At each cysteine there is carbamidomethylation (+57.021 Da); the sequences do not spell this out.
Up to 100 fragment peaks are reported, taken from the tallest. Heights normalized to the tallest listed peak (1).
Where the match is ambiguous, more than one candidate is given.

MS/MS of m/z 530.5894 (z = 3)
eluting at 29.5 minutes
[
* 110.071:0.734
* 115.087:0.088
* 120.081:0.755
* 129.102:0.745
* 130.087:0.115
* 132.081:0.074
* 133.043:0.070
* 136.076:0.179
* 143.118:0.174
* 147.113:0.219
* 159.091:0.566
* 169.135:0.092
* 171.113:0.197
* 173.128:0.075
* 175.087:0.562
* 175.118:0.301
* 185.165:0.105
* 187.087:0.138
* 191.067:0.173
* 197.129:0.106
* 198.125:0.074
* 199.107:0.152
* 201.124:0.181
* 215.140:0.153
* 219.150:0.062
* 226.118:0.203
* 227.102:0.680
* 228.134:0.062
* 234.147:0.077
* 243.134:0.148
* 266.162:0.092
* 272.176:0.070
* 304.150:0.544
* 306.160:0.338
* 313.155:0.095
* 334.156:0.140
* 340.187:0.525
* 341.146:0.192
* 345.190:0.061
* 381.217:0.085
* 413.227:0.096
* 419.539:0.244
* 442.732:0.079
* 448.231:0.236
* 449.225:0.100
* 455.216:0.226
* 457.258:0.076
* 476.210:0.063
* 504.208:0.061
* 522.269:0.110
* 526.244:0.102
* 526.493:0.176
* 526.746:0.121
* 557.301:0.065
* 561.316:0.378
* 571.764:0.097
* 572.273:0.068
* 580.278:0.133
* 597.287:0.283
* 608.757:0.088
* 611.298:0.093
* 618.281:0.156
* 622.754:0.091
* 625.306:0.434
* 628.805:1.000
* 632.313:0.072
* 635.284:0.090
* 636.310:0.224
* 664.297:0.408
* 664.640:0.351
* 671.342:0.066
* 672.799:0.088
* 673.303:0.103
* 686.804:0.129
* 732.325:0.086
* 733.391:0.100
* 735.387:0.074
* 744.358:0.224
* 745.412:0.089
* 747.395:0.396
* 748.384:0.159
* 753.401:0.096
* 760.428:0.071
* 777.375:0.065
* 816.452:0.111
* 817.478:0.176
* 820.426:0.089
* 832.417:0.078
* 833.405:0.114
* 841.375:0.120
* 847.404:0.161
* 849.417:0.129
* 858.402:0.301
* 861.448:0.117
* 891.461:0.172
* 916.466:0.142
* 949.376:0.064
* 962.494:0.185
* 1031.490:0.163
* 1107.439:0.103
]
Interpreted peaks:
110.071 immonium H
120.081 immonium F
136.076 immonium Y
159.091 immonium W
175.118 y1
304.150 y5-H2O 2+
306.160 a2
313.155 y5 2+
334.156 b2
341.146 internal PQD
413.227 y3
419.539 y10 3+
504.208 internal PQDY
571.764 y9-NH3 2+
580.278 y9 2+
625.306 y5
628.805 y10 2+
735.387 y6-H2O
753.401 y6
916.466 y7
1031.490 y8
Putative peptide: FWPQDYKPDTHR
Confidence in the match: very high, 99%
Alternatives: none close
Calculated mass: 1588.7423 Da | Bonds covered: 8 of 11 | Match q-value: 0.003 | Residues the ladder does not order: F1-W2, P8-D9, T10-H11

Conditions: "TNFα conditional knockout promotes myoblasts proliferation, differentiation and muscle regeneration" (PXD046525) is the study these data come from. The material is from Mus musculus. Sample conditions: material: primary myoblasts; genotype: floxed control (Tnf flox); time: 2 days differentiation; extract: cytoplasmic protein fraction. The protease used was trypsin. Fragmentation was carried out by HCD, with Orbitrap Exploris 480 as the instrument.